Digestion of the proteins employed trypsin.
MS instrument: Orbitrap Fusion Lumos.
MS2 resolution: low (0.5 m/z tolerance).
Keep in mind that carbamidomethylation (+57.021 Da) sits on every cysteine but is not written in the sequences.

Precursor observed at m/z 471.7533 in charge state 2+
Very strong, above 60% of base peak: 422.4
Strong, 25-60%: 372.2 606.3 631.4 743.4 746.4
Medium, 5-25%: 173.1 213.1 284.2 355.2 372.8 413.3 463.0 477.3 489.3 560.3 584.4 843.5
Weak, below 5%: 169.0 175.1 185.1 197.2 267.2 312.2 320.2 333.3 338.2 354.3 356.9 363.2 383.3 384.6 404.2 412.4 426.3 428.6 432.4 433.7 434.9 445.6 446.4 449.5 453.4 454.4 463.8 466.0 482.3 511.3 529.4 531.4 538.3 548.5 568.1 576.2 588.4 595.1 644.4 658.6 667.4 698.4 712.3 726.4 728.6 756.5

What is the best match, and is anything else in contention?
  VPDAAGVSAR	0.99

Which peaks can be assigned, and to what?
  422.4 y9++
  746.4 y8
  631.4 y7
  843.5 y9
  560.3 y6
  489.3 y5
  463.0 parent-H2O++
  284.2 a3
  355.2 a4
  426.3 a5
  333.3 y3
  432.4 y4
  175.1 y1
  511.3 b6
  312.2 b3
  383.3 b4
  197.2 b2

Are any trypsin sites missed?
Zero missed sites.

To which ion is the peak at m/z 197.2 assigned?
m/z: 197.2 | Ion: b2 | Description: the first 2 residues (VP), charge 1+

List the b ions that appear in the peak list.
b2, b3, b4 and b6.

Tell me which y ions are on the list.
y1, y3, y4, y5, y6, y7, y8 and y9.